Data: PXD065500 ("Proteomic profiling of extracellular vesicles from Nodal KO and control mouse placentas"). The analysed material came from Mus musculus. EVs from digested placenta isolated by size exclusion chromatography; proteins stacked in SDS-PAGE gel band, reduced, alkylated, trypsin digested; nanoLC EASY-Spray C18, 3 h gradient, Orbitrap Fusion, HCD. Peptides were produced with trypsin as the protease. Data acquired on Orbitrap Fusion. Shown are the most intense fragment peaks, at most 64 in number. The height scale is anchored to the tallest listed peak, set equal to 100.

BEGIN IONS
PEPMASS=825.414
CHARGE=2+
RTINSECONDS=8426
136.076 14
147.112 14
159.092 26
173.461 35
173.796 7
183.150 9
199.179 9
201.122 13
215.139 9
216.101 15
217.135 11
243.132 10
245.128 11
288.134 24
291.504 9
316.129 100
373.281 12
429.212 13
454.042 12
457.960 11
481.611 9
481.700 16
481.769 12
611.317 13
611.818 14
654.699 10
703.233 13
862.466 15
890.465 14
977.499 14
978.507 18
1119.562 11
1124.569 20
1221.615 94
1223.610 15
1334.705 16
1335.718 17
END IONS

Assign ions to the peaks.
147.11 y1+ +K
890.47 y7+
977.50 y8+ +S
1124.57 y9+ +F
1221.62 y10+ +P
611.32 y10++
1334.71 y11+ +L
316.13 b2+ +WE
429.21 b3+ +L
288.13 a2+
215.14 int EL-CO
217.14 int PF-CO
243.13 int EL
245.13 int PF
159.09 imm. W
611.82 y10++ iso1
1335.72 y11+ iso1

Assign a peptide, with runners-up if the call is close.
{"WELPFSEVIDWTK": "near certain"}